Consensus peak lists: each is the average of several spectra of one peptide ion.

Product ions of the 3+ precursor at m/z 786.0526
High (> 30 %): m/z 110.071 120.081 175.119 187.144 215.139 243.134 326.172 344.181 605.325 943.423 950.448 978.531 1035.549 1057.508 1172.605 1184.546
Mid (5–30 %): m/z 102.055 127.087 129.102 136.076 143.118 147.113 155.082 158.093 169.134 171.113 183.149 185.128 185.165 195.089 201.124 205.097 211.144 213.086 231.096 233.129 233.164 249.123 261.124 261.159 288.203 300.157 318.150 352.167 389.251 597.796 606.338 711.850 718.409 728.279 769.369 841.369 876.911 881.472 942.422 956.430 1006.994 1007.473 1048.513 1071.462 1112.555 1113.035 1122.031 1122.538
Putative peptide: IETLFTNDLDHGPYISETLR with a sodium ion in place of a proton (+21.982 Da) (unlocalised) (0.99)
Protein match: DNA-directed RNA polymerase subunit beta (rpoB, P0A8V2)
Protein positions: 333-352
Taxon: Escherichia coli
Fragment ions: {"102.06": "immonium E", "110.07": "immonium H", "120.08": "immonium F", "127.09": "GP-CO internal", "136.08": "immonium Y", "155.08": "GP internal", "158.09": "y1-NH3", "175.12": "y1", "195.09": "HG internal", "201.12": "IS internal", "213.09": "ET-H2O internal", "215.14": "a2", "231.10": "ET internal", "233.13": "PY-CO internal", "233.16": "LF-CO internal", "243.13": "b2", "249.12": "FT internal", "261.12": "PY internal", "261.16": "LF internal", "288.20": "y2", "318.15": "GPY internal", "326.17": "b3-H2O", "344.18": "b3", "389.25": "y3", "605.33": "y5", "606.34": "y5 isotope", "718.41": "y6", "769.37": "y13^2", "876.91": "y15^2", "881.47": "y7", "950.45": "y16^2", "956.43": "b8", "978.53": "y8", "1006.99": "y17^2", "1035.55": "y9", "1048.51": "y18-H2O^2", "1057.51": "y18^2", "1113.04": "y19-H2O^2", "1122.03": "y19^2", "1122.54": "y19^2 isotope", "1172.61": "y10", "1184.55": "b10"}

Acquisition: The biological material was derived from Escherichia coli. Fragmentation was carried out by HCD.